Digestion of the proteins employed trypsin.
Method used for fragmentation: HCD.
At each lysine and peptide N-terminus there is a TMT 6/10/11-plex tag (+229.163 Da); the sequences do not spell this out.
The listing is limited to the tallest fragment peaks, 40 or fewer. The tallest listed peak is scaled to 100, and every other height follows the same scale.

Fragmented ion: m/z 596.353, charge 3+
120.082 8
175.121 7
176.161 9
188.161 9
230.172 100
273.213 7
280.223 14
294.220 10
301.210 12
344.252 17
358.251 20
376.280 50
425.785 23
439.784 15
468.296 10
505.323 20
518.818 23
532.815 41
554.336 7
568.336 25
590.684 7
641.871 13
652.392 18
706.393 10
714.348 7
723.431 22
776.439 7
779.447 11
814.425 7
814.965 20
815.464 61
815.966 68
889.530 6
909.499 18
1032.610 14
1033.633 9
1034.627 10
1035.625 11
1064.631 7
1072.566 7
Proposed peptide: KQYGEAFEK - almost certain
Modified residues: only the fixed ones; Formula: C74[13C]12H134N15[15N]3O22; Theoretical neutral mass: 1786.0234 Da; Matched intensity: 53%; Precursor neutral mass: 1786.037 Da; Stretches of unproven order: none
Interpreted peaks: {"imm. F": 120.082, "whole tag": 230.172, "b1++": 294.220, "b2++": 358.251, "y1": 376.280, "b3++": 439.784, "b4++": 468.296, "y2": 505.323, "b5++": 532.815, "b6++": 568.336, "prec-NH3+++": 590.684, "b7++": 641.871, "y3": 652.392, "b8++": 706.393, "y4": 723.431, "y6": 909.499, "b5": 1064.631, "y7": 1072.566}